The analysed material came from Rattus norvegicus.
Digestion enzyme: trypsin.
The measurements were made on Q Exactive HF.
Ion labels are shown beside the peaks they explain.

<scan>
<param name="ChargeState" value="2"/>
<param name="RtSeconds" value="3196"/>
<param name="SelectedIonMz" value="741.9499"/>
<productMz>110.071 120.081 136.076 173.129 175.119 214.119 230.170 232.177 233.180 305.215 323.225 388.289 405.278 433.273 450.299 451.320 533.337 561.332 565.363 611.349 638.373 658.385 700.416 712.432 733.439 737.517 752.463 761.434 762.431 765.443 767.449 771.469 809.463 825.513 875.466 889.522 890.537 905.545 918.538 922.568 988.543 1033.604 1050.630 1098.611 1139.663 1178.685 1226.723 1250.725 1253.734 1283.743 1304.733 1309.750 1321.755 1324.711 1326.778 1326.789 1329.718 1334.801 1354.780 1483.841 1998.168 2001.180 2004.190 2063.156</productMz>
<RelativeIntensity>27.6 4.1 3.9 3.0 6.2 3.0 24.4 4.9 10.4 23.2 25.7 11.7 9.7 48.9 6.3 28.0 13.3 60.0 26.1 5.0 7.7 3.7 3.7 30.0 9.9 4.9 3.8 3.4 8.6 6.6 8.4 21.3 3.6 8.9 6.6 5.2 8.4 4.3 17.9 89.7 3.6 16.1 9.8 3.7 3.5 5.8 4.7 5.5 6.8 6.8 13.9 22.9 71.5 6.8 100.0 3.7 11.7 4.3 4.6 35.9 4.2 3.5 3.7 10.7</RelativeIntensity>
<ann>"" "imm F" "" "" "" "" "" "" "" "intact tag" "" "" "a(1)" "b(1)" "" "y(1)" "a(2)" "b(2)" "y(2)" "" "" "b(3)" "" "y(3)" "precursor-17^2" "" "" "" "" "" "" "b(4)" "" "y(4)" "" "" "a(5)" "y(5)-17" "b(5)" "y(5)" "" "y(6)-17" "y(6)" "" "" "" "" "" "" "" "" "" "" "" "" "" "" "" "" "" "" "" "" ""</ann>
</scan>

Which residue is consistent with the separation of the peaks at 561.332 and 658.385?
With a residue mass of 97.053, proline (P) matches the gap of 97.053.

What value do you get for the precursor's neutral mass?
It comes to 1481.885 Da, via (m/z − 1.00728) × 2.

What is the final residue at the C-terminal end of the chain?
The residue is lysine (K).

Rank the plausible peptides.
[TMTpro]-QQPLFNK[TMTpro] [99%]

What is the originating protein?
Rho/Rac guanine nucleotide exchange factor 18 (Arhgef18, A0A8I5ZLL3), residues 1313 to 1319; number of other genes with the same peptide: 1.

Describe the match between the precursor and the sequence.
Referenced to the computed m/z of 741.9498, the error is +0.1 ppm.

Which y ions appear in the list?
y1, y2, y3, y4, y5 and y6.

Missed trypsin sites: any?
Zero missed sites.